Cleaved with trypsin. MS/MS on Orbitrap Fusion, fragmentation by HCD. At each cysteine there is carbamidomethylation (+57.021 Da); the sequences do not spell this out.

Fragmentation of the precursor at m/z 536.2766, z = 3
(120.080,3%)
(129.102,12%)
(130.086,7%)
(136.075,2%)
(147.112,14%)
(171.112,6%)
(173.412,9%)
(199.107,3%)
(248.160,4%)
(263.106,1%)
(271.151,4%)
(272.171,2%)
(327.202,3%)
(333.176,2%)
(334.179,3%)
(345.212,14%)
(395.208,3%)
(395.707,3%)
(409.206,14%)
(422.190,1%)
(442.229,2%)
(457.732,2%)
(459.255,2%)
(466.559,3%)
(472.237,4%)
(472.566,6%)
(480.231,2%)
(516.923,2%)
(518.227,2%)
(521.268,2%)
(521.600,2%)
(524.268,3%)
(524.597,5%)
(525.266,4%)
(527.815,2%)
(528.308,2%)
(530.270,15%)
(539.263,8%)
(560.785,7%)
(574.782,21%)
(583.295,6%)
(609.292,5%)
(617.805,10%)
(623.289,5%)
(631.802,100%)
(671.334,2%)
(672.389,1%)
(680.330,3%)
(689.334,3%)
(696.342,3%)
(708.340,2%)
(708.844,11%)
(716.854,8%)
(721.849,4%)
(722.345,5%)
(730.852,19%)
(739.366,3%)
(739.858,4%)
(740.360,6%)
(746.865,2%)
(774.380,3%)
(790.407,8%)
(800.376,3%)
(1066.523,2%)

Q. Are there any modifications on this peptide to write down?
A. No reportable modification.

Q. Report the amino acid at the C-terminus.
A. Lysine, written K.

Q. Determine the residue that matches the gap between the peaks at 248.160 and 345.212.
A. The peaks are 97.052 apart, matching proline (P) with residue mass 97.053.

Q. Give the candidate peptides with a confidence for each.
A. RGGNRFEPYANPTK, 99%

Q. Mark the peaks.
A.
631.802 → b11++
574.782 → b10++
730.852 → b13++
530.270 → precursor-H2O+++
147.112 → y1
409.206 → b7++
345.212 → y3
129.102 → y1-H2O
539.263 → b9++
716.854 → y13-H2O++
790.407 → y7
130.086 → y1-NH3
171.112 → internal-PT-CO
623.289 → b11-NH3++
722.345 → b13-NH3++
248.160 → y2
271.151 → b3
721.849 → b13-H2O++
800.376 → b7-NH3
199.107 → internal-PT
120.080 → immonium F
524.268 → b5-NH3
395.707 → y7++
680.330 → b12++
327.202 → y3-H2O
459.255 → y4
136.075 → immonium Y
457.732 → b8++
1066.523 → y9
671.334 → b6-NH3
442.229 → y4-NH3